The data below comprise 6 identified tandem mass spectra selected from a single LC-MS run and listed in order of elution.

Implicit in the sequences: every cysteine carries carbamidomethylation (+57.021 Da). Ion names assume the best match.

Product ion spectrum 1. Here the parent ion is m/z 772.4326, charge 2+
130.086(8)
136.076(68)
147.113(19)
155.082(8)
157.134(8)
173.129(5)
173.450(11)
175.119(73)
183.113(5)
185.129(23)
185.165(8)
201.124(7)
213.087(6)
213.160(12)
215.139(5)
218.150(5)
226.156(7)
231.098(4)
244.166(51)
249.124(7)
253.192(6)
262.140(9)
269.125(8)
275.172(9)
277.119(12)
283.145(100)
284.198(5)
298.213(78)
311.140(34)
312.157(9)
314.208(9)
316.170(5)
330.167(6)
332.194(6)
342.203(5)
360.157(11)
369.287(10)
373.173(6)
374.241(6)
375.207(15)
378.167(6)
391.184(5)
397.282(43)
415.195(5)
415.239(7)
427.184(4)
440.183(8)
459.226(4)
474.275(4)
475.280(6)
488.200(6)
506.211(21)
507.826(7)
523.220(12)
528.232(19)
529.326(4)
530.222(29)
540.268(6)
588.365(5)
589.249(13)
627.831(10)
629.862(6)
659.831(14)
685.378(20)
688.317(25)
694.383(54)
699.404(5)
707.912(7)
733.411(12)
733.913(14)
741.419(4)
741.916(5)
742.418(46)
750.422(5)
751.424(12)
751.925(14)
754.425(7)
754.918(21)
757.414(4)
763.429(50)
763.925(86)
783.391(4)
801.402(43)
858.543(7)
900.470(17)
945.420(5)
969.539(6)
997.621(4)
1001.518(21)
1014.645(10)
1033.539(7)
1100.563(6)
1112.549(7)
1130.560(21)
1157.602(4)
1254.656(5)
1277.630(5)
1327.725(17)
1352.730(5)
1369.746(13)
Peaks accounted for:
y1+ +R	175.12
y9+	1014.65
y9++	507.83
y11++ +ED	629.86
y12++ +R	707.91
b3+ +ERE	415.20
b4+ +D	530.22
b10+	1100.56
b12+ +IR	1369.75
b12++	685.38
y9-NH3+	997.62
y12-NH3++	699.40
b2-NH3+	269.13
b12-NH3+	1352.73
p-H2O++	763.43
p-NH3++	763.93
int. GII	284.20
int. IVT	314.21
Assignment: EREDSIVTGIIRR (very high, 99%)

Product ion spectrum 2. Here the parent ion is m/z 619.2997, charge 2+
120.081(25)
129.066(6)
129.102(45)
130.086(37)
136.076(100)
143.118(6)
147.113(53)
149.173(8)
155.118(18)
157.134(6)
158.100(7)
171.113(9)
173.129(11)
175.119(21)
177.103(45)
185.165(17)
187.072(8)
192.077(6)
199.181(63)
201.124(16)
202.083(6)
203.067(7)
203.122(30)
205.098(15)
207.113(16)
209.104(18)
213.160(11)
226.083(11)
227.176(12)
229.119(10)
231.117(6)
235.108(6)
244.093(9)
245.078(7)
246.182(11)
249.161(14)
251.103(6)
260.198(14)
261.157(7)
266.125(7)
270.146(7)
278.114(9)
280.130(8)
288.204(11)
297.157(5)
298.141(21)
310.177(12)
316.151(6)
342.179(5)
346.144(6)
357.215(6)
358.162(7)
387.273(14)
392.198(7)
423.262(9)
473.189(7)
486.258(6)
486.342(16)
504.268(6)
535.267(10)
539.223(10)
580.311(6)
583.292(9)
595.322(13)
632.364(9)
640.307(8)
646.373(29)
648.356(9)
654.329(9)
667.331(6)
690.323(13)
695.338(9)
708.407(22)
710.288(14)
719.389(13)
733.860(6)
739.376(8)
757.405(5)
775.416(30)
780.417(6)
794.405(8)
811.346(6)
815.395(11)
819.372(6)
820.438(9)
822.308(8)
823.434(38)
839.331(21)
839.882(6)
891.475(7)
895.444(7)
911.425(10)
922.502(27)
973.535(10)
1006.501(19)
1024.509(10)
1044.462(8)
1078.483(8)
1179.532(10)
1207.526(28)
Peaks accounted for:
y1+ +K	147.11
y2+ +Y	310.18
y3+ +I	423.26
y5+ +DE	667.33
y6+ +I	780.42
y7+ +D	895.44
b2+ +EN	244.09
y1-H2O+	129.10
y1-NH3+	130.09
b2-H2O+	226.08
Y immonium	136.08
Assignment: ENVDIDEIYK (very high, 99%)

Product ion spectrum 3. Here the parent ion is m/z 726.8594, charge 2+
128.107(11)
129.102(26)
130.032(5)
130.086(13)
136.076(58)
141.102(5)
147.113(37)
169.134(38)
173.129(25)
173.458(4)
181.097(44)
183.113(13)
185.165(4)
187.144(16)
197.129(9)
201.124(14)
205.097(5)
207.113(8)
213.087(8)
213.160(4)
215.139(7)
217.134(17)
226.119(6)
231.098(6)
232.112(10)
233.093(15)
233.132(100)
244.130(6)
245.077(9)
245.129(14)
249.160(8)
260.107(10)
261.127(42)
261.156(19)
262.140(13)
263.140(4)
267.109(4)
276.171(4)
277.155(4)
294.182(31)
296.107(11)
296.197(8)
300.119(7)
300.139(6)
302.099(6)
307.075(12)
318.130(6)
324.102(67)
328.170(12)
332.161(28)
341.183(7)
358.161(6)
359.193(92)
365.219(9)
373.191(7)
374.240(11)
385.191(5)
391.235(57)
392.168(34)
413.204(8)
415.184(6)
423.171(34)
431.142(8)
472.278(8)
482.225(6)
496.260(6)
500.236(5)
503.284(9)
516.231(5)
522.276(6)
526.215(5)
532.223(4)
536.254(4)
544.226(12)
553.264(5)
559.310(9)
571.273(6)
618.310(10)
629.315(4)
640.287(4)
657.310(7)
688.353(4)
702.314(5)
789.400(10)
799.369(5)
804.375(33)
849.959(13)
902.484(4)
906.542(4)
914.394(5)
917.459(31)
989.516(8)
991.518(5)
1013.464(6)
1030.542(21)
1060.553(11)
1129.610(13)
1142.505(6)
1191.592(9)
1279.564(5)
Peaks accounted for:
y1+ +K	147.11
y2+ +N	261.16
y3+ +L	374.24
y4+ +E	503.28
y5+ +D	618.31
y7+ +GE	804.38
y8+ +L	917.46
y9+ +I	1030.54
y10+ +V	1129.61
b2+ +YC	324.10
b3+ +V	423.17
b4+ +I	536.25
y1-H2O+	129.10
y1-NH3+	130.09
y2-NH3+	244.13
b6-H2O+	688.35
a2+	296.11
int. GED	302.10
int. DEL	358.16
int. CVI	373.19
int. LGED	415.18
int. GEDE	431.14
Y immonium	136.08
Assignment: YCVILGEDELNK (very high, 99%)
Likely also present: M(ox)IMASITESIPDK, 2+, precursor 726.36. Ions: b2+ 261.13, y2+ 262.14, y3+ 359.19, b3+ 392.17, y4+ 472.28, y5+ 559.31, y7+ 789.40, y8+ 902.48, y9+ 989.52, y10+ 1060.55, y11+ 1191.59

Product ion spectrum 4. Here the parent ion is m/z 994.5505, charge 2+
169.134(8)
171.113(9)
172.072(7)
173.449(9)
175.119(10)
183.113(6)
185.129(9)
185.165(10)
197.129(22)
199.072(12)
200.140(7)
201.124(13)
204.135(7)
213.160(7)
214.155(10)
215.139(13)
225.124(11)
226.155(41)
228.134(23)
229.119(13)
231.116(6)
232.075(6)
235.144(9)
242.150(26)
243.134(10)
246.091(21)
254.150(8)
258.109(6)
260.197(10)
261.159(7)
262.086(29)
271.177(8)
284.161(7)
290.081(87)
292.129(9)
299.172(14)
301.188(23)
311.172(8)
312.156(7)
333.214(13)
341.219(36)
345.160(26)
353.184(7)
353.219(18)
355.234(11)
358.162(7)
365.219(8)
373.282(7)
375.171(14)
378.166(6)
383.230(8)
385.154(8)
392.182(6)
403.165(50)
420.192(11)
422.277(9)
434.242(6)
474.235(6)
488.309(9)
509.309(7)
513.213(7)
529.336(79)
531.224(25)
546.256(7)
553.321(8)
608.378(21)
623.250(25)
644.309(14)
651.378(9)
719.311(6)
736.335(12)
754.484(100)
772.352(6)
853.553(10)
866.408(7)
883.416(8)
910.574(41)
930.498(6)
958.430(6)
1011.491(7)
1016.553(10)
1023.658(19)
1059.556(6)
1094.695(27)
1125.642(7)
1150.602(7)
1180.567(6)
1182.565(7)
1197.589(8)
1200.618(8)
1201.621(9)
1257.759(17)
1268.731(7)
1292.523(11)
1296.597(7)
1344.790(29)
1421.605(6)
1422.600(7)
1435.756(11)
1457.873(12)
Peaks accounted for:
y3+ +SVK	333.21
y5+ +PV	529.34
y7+ +PK	754.48
y8+ +V	853.55
y9+ +G	910.57
y10+ +I	1023.66
y11+ +A	1094.70
y12+ +Y	1257.76
y13+ +S	1344.79
y14+ +L	1457.87
b2+ +CE	290.08
b3+ +I	403.17
b4+ +Q	531.22
b5+ +L	644.31
b3-H2O+	385.15
b4-H2O+	513.21
a2+	262.09
a3+	375.17
int. VP-CO	169.13
int. IG	171.11
int. LS-H2O	183.11
int. AI	185.13
int. VP	197.13
int. LS	201.12
int. IQ-CO	214.16
int. EI-CO	215.14
int. EI-H2O	225.12
int. PK	226.16
int. IQ	242.15
int. EI	243.13
int. GVP	254.15
int. PVS	284.16
int. AIGV	341.22
int. IQL	355.23
int. PVSV	383.23
int. VPKP	422.28
int. PKPVS	509.31
int. PKPVSV	608.38
Assignment: CEIQLSYAIGVPKPVSVK (very high, 99%)

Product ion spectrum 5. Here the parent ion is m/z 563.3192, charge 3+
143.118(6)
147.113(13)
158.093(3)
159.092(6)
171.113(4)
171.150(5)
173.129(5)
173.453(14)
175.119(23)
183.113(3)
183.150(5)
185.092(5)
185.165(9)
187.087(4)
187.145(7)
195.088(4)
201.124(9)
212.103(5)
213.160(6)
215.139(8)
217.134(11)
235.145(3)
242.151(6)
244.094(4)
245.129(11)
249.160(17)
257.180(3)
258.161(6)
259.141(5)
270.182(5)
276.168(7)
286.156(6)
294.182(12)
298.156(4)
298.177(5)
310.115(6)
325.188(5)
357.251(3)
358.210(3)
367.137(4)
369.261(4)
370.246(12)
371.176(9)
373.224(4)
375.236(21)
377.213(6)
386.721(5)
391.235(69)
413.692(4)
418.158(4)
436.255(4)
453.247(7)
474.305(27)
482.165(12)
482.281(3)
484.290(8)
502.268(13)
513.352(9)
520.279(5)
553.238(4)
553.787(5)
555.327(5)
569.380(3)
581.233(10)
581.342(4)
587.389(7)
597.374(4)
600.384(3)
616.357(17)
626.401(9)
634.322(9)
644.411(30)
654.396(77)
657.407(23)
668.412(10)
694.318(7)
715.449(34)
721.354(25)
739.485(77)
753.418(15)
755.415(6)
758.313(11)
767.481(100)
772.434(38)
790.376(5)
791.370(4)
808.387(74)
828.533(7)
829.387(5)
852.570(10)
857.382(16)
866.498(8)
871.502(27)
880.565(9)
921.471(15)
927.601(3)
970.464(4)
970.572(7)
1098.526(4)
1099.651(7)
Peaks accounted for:
y1+ +K	147.11
y2+ +F	294.18
y3+ +P	391.24
y4+ +E	520.28
y5+ +N	634.32
y6+ +S	721.35
y7+ +S	808.39
y8+ +L	921.47
b2+ +VL	213.16
b3+ +R	369.26
b4+ +D	484.29
b5+ +L	597.37
b6+ +G	654.40
b7+ +L	767.48
b8+ +L	880.57
y3-H2O+	373.22
y4-H2O+	502.27
y7-H2O+	790.38
b7-H2O++	375.24
a2+	185.17
a5+	569.38
a6+	626.40
a7+	739.49
a8+	852.57
int. SSNE	418.16
Assignment: VLRDLGLLSSNEPFK (very high, 99%)

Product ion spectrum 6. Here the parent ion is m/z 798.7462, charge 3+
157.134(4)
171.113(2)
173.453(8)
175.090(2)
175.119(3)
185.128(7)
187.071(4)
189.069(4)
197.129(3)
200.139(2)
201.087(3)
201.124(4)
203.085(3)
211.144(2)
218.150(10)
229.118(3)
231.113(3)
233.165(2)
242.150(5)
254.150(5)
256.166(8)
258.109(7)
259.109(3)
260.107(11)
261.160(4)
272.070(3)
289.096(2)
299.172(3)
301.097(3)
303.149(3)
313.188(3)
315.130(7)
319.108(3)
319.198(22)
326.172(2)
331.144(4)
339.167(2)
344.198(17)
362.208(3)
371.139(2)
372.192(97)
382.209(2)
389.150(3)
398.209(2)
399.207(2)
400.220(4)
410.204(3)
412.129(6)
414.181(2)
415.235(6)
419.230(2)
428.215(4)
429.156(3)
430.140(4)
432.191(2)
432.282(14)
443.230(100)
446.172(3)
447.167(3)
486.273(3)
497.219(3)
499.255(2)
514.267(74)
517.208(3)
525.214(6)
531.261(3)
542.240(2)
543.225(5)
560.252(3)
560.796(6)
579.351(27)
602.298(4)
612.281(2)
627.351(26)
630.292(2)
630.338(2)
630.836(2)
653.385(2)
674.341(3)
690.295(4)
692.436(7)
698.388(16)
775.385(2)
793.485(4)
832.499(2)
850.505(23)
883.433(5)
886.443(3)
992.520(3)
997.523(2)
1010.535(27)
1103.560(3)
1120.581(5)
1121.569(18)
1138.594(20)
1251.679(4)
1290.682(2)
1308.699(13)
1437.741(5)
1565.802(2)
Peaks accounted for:
y2+ +AK	218.15
y3+ +T	319.20
y4+ +L	432.28
y5+ +F	579.35
y6+ +I	692.44
y7+ +T	793.49
y8+ +G	850.51
y9+ +C	1010.54
y10+ +Q	1138.59
y11+ +I	1251.68
y12+ +G	1308.70
y13+ +E	1437.74
y15+ +GA	1565.80
b2+ +(pyro)-QF	259.11
b3+ +L	372.19
b4+ +A	443.23
b5+ +A	514.27
b6+ +L	627.35
b7+ +A	698.39
b9+ +MG	886.44
y2-H2O+	200.14
y2-NH3+	201.12
y8-H2O+	832.50
y9-H2O+	992.52
y10-H2O+	1120.58
y10-NH3+	1121.57
y10-H2O++	560.80
y12-H2O+	1290.68
a2+	231.11
a3+	344.20
a4+	415.24
a5+	486.27
int. LA-CO	157.13
int. GI	171.11
int. AM-CO	175.09
int. LA	185.13
int. EG	187.07
int. MG	189.07
int. AE	201.09
int. AM	203.09
int. FL-CO	233.17
int. IQ	242.15
int. LAA	256.17
int. GAE	258.11
int. AMG	260.11
int. FL	261.16
int. QC	289.10
int. GIQ	299.17
int. CGT-H2O	301.10
int. GAEG	315.13
int. CGT	319.11
int. AMGA	331.14
int. TIF	362.21
int. MGAE	389.15
int. GTIF	419.23
int. EGIQ	428.22
int. CGTI	432.19
int. QCGT	447.17
Assignment: (pyro)-QFLAALAMGAEGIQCGTIFLTAK (very high, 99%)

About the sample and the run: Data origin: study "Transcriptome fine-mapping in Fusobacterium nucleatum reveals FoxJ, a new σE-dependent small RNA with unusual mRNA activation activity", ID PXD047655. Sample organism: Fusobacterium nucleatum subsp. nucleatum ATCC 23726. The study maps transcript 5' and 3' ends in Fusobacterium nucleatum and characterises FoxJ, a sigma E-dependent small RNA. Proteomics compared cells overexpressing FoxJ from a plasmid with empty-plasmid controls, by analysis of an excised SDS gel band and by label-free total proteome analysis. Recorded for this sample: strain: ATCC 23726; material: cells; genome: NZ_CP028109.1. Peptides were generated by digestion with trypsin. Data were collected with HCD fragmentation on Orbitrap Fusion.